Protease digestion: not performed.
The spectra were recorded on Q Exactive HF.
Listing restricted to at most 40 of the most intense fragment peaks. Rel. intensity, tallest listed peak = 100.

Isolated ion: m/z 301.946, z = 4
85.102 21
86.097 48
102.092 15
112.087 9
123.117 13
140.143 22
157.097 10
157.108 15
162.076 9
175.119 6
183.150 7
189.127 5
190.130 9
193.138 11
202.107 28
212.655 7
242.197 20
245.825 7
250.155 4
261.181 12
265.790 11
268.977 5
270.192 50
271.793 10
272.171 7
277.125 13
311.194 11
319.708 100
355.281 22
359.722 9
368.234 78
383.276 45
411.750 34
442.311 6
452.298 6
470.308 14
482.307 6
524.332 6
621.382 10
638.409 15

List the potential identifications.
RLLSPPLRPR (firm, 99%)

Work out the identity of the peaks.
ion	m/z
Imm-L/I	86.097
Imm-R-NH3	112.087
y1-H2O	157.108
y1	175.119
a2	242.197
y6+++	245.825
b2	270.192
y2	272.171
y5-NH3++	311.194
y5++	319.708
a3	355.281
y6-NH3++	359.722
y6++	368.234
b3	383.276
y7++	411.750
a4	442.311
b4-H2O	452.298
b4	470.308
y4-NH3	524.332
y5-NH3	621.382
y5	638.409

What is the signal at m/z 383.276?
The ion at m/z 383.276 is b3, corresponding to the first 3 residues (RLL), charge 1+.